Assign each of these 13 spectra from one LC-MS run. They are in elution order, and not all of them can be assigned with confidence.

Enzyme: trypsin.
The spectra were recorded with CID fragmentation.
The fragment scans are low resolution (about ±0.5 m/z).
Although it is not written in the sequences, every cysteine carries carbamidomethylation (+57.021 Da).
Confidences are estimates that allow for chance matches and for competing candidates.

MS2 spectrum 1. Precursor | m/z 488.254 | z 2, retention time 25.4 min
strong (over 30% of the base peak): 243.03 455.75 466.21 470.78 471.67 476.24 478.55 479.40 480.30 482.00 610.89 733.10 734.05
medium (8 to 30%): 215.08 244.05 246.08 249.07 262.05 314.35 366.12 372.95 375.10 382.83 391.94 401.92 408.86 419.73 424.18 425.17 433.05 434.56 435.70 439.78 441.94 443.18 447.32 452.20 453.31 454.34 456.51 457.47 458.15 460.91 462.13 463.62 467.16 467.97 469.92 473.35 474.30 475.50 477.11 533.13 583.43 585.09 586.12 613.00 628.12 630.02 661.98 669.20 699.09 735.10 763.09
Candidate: IEAESIADK (35%)
What each peak is: 733.10 y7+; 479.40 precursor-H2O++; 243.03 b2+; 734.05 y7+ isotope; 215.08 a2+; 262.05 y2+; 443.18 b4+; 533.13 y5+; 314.35 b3+

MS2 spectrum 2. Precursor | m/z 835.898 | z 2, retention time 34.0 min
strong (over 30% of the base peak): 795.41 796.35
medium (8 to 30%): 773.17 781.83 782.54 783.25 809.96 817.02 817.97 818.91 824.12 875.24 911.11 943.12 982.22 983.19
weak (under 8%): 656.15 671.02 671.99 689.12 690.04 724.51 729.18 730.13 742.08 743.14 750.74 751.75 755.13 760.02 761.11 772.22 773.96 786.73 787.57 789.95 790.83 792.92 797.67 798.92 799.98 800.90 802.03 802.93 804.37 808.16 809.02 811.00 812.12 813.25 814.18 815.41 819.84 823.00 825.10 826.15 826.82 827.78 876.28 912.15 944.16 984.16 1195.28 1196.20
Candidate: SSDSVNVASPSSSGYVK (45%)
What each peak is: 783.25 y16-H2O++; 982.22 y10+; 824.12 y8+; 911.11 y9+; 983.19 y10+ isotope; 912.15 y9+ isotope; 825.10 y8+ isotope; 760.02 b8+; 689.12 b7+; 671.99 b7-NH3+; 743.14 b8-NH3+; 1195.28 y12+; 742.08 b8-H2O+; 671.02 b7-H2O+

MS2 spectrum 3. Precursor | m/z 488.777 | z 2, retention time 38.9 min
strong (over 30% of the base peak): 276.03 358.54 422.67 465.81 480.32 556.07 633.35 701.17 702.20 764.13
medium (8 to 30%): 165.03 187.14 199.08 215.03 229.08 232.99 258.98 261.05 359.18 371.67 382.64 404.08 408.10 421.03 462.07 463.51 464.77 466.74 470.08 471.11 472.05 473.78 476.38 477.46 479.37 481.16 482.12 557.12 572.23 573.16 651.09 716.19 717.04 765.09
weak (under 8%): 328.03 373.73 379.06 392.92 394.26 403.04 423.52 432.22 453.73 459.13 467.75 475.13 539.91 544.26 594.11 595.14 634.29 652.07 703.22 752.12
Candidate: no reliable match

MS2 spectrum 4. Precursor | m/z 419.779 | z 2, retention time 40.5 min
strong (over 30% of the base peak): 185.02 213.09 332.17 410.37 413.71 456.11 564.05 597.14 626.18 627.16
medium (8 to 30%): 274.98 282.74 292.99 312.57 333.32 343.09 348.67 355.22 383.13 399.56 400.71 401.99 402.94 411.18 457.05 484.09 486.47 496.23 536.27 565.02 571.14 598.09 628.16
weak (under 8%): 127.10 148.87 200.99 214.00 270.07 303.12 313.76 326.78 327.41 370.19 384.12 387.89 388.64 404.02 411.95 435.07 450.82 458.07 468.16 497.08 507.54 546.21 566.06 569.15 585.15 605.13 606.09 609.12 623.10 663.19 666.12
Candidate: VIGIIPAR (70%)
What each peak is: 626.18 y6+; 456.11 y4+; 627.16 y6+ isotope; 213.09 b2+; 185.02 a2+; 410.37 precursor-H2O++; 383.13 b4+; 343.09 y3+; 457.05 y4+ isotope; 496.23 b5+; 384.12 b4+ isotope; 270.07 b3+

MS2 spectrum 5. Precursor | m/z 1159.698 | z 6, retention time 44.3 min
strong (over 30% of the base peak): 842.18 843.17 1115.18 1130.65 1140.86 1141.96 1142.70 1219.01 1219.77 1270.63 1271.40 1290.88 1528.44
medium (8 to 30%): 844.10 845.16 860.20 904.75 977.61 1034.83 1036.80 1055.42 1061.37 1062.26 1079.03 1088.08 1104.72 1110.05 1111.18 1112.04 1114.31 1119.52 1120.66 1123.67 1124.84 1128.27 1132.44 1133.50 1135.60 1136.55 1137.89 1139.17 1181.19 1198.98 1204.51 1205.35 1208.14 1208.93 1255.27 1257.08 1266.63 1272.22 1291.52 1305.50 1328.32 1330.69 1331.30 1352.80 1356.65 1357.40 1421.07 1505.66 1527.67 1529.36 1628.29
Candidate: no peptide assigned

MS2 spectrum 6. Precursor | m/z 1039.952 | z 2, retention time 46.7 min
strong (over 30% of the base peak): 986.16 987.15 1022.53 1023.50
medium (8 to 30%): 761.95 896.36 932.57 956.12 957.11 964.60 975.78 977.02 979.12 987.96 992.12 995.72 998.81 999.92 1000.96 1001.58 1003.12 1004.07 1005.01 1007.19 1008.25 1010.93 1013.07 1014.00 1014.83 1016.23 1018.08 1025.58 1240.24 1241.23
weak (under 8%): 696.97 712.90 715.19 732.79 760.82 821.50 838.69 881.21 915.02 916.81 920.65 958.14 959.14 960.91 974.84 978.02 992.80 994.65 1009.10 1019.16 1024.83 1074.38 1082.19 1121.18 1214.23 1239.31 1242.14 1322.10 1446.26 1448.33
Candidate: no peptide assigned

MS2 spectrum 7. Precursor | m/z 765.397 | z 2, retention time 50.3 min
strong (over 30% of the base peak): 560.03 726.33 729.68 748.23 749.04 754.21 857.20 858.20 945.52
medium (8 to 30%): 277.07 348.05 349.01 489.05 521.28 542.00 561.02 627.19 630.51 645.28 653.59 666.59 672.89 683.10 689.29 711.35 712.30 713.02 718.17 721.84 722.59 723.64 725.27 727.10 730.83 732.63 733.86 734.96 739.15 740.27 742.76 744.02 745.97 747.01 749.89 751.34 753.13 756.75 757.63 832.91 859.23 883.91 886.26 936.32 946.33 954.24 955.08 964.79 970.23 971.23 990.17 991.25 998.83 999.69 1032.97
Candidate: no reliable match

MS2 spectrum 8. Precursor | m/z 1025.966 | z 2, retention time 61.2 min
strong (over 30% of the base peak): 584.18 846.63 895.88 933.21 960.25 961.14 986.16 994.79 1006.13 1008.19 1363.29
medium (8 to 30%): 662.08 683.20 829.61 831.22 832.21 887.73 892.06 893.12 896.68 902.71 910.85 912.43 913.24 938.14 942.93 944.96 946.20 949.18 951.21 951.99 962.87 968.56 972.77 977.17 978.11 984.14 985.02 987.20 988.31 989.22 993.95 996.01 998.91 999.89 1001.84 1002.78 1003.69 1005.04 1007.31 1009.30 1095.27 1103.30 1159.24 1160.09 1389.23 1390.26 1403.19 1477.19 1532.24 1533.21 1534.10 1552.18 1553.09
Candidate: VQVGDYPERDPFEEEEI (70%)
What each peak is: 960.25 b16++; 895.88 b15++; 892.06 y7+; 1159.24 b10+; 912.43 y15++; 1160.09 b10+ isotope; 1389.23 y11+; 662.08 b6+; 1390.26 y11+ isotope; 893.12 y7+ isotope

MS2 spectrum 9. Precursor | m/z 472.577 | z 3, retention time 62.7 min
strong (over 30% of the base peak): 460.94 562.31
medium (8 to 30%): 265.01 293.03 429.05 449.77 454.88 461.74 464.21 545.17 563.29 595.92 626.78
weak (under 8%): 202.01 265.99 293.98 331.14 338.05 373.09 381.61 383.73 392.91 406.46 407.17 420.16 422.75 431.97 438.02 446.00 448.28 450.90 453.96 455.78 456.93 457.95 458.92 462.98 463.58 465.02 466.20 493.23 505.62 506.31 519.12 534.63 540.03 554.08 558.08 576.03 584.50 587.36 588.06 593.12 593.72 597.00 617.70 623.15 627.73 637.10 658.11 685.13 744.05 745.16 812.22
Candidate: YELDELVEHLR (85%)
What each peak is: 562.31 y9++; 293.03 b2+; 265.01 a2+; 626.78 y10++

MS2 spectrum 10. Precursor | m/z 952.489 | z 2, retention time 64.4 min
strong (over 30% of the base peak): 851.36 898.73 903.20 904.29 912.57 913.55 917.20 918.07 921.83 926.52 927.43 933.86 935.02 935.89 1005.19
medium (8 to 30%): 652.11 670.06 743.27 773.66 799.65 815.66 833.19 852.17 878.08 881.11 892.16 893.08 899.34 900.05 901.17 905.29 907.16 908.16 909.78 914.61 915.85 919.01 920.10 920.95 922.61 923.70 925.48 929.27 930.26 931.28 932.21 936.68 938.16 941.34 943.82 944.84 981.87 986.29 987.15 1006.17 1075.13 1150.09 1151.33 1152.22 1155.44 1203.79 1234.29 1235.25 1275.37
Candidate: unknown

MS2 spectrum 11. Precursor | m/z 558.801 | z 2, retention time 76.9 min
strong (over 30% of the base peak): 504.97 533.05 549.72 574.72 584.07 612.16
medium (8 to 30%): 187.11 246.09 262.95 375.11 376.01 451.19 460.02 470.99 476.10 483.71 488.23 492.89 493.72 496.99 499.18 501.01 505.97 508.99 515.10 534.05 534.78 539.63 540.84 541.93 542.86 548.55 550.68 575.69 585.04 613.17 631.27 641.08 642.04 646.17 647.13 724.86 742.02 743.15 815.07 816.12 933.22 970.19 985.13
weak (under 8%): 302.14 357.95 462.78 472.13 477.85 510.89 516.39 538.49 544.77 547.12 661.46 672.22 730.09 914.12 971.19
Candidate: unassigned

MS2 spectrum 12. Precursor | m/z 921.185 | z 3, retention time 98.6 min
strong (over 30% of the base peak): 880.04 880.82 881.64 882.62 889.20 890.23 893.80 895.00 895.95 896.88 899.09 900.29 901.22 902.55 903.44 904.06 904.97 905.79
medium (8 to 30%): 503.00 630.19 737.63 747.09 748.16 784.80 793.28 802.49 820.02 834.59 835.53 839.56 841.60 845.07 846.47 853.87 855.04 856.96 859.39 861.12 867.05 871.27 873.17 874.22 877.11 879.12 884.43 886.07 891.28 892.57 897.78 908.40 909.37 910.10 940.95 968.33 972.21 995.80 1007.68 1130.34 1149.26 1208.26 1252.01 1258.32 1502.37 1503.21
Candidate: unidentified

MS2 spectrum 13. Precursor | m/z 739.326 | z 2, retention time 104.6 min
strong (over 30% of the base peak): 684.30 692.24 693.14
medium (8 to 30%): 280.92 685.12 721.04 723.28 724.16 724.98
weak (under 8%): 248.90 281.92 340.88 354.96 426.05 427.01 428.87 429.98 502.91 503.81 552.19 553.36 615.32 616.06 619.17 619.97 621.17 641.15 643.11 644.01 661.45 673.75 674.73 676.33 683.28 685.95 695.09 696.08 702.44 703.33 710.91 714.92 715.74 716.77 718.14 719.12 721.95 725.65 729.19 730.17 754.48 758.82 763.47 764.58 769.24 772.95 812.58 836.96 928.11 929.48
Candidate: no reliable match